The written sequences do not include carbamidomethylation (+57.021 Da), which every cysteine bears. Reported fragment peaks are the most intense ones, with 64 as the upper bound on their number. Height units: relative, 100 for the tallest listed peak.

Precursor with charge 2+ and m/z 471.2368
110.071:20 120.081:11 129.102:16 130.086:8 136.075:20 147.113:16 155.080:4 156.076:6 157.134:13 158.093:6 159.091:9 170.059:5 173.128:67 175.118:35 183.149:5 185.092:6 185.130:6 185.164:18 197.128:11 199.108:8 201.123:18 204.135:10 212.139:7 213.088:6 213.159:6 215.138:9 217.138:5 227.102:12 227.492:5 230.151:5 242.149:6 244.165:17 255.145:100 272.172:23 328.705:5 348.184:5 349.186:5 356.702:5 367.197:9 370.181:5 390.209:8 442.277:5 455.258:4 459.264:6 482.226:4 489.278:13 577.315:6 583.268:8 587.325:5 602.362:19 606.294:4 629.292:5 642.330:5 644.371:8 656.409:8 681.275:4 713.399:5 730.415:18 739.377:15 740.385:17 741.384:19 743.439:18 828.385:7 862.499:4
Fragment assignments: F immonium = 120.081; y1-H2O = 129.102; y1-NH3 = 130.086; Y immonium = 136.075; y1 = 147.113; a2 = 157.134; b2 = 185.130; y2 = 204.135; y3-H2O = 349.186; y3 = 367.197; y4 = 482.226; y5 = 629.292; y7 = 828.385
Best match: LAQFDYGK
Estimated probability: 99%
Modified residues: none
Calculated mass: 940.4654 Da
Precursor error: -6.8 ppm
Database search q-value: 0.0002
Order not shown by the fragments: none

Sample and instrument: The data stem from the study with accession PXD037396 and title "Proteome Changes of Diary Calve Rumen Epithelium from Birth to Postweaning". Biological source: Bos taurus. Sample details: strain: Holstein; material: rumen epithelium. The protease here was trypsin. Mass spectrometer: Q Exactive HF. Fragmentation method: HCD.